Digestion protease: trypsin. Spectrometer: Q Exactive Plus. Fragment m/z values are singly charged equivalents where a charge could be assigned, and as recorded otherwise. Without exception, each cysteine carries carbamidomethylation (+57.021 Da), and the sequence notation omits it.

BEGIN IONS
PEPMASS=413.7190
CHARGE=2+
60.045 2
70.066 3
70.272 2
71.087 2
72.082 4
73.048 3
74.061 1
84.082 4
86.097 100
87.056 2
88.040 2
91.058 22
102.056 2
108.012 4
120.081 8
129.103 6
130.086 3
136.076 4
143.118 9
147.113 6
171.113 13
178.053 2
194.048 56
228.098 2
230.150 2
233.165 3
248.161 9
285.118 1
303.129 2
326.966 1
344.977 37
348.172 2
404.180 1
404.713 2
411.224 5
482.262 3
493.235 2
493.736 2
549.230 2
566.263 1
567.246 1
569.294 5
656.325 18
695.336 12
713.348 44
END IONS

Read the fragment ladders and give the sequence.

The uncharged mass of the precursor at m/z 413.7190 (2+) is 825.423 Da.

Reading the y ions from the C-terminus, with water plus a proton (19.018) as the start:
y1 147.113: +128.095 = K
y2 248.161: +101.048 = T
y3 411.224: +163.063 = Y
y4 482.262: +71.038 = A
y5 569.294: +87.032 = S
y6 656.325: +87.031 = S
y7 713.348: +57.023 = G
The whole peptide (MH+) lies 113.08 above the last y ion, matching L/I

It matches LGSSAYTK, which is 825.423 Da by calculation. The masses do not tell L from I, so that choice is not read from the ladders.

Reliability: firm
Peak labels:
imm(S): 60.05
imm(T): 74.06
imm(K-17): 84.08
imm(L/I): 86.10
y1-18: 129.10
y1-17: 130.09
imm(Y): 136.08
a2: 143.12
y1: 147.11
b2: 171.11
a3: 230.15
y2: 248.16
int(GSSA): 303.13
y7-18^2+: 348.17
p-18^2+: 404.71
y3: 411.22
y4: 482.26
y5: 569.29
y6: 656.33
y7-18: 695.34
y7: 713.35